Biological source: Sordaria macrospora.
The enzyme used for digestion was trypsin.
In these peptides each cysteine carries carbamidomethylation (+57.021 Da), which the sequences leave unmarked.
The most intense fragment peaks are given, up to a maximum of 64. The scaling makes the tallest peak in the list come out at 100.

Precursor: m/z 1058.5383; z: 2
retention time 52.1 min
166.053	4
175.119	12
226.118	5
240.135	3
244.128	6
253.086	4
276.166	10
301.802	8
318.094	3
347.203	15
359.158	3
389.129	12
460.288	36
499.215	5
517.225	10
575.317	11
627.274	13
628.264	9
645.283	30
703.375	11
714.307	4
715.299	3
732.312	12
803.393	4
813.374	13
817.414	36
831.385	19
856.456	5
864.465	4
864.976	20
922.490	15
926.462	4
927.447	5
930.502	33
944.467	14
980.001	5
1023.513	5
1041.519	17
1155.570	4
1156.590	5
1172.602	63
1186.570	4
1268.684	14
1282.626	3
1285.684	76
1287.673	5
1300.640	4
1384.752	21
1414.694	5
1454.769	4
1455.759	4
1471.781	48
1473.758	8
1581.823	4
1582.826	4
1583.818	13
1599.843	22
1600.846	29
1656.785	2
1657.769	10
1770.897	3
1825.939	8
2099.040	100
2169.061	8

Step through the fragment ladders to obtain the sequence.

Given a precursor m/z of 1058.5383 and a charge of 2+, the neutral mass equals 2115.062 Da.

y ladder, read from the C-terminal end, beginning with water plus a proton (19.018):
y1 175.119: +156.101 = R
y2 276.166: +101.047 = T
y3 347.203: +71.037 = A
y4 460.288: +113.085 = L/I
y5 575.317: +115.029 = D
y6 703.375: +128.058 = Q
y7 817.414: +114.039 = N
y8 930.502: +113.088 = L/I
y10 1172.602: +242.100 = a gap consistent with N + Q
y11 1285.684: +113.082 = L/I
y12 1384.752: +99.068 = V
y13 1471.781: +87.029 = S
y14 1599.843: +128.062 = Q
From: last y ion; to: whole peptide (MH+); difference: 516.23 = a gap of unknown composition

b series, N-terminal end first, starting from the mass of a proton (1.007):
b? 389.129: +388.122 = a gap of unknown composition
b? 517.225: +128.096 = K
b? 645.283: +128.058 = Q
b? 732.312: +87.029 = S
b? 831.385: +99.073 = V
b? 944.467: +113.082 = L/I
b? 1186.570: +242.103 = a gap consistent with N + Q
b? 1656.785: +470.215 = a gap of unknown composition

These steps get as far as <388.122>KQSVL<242.103>LNQDLATR, leaving the gaps open. Each L may be isoleucine.

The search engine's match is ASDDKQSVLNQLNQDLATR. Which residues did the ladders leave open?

388.122 = ASDD (calculated 388.123)
242.103 = NQ (calculated 242.102)
The peptide's calculated mass is 2115.056 Da.

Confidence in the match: 99%
Labelled peaks:
ion	m/z
y1	175.119
internal DK	244.128
y2	276.166
internal SDD	318.094
y3	347.203
internal DDK	359.158
b4	389.129
y4	460.288
b5-H2O	499.215
b5	517.225
y5	575.317
b6-H2O	627.274
b6	645.283
y6	703.375
b7-H2O	714.307
b7	732.312
a8	803.393
b8-H2O	813.374
y7	817.414
b8	831.385
y15 2+	864.465
b9-H2O	926.462
b9-NH3	927.447
y8	930.502
b9	944.467
y10-NH3	1155.570
y10	1172.602
b11	1186.570
b12-NH3	1282.626
y11	1285.684
y12	1384.752
y13-NH3	1454.769
y13	1471.781
y14-H2O	1581.823
y14-NH3	1582.826
y14	1599.843
y14 isotope	1600.846
b15	1656.785
y16-NH3	1825.939